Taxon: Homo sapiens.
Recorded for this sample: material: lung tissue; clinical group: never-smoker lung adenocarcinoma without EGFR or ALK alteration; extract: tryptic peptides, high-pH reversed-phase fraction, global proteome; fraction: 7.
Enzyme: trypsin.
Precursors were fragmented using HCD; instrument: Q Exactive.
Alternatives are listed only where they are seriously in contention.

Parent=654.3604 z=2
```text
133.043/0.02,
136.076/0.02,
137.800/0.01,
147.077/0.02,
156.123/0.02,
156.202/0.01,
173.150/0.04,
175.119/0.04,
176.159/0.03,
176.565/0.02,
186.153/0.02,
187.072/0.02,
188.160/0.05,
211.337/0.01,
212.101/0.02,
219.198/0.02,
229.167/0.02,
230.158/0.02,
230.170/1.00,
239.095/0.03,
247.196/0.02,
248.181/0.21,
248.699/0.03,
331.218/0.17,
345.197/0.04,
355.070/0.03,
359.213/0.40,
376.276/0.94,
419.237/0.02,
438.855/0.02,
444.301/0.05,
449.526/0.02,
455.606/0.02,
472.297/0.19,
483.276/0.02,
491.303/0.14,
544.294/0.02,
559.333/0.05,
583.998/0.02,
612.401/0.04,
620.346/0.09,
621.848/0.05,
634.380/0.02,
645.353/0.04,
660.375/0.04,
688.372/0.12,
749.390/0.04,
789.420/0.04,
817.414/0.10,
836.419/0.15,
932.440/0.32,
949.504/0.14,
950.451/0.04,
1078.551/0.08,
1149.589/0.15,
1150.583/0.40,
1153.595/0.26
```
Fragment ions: 376.276 -> y1, 491.303 -> y2, 620.346 -> y3, 749.390 -> y4, 836.419 -> y5, 949.504 -> y6, 359.213 -> b1, 472.297 -> b2, 559.333 -> b3, 688.372 -> b4, 817.414 -> b5, 932.440 -> b6, 331.218 -> a1, 444.301 -> a2, 660.375 -> a4, 789.420 -> a5, 645.353 -> precursor-H2O 2+, 230.170 -> whole tag
Putative peptide: [+229.1629]-ELSEEDK[+229.1629] (confident)
Modified residues: a TMT 6/10/11-plex tag on the N-terminus and a TMT 6/10/11-plex tag on K7; Monoisotopic mass: 1306.7022 Da; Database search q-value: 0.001; Observed mass: 1306.706 Da; Cleavage: one end was not made by the enzyme; Stretches of unproven order: none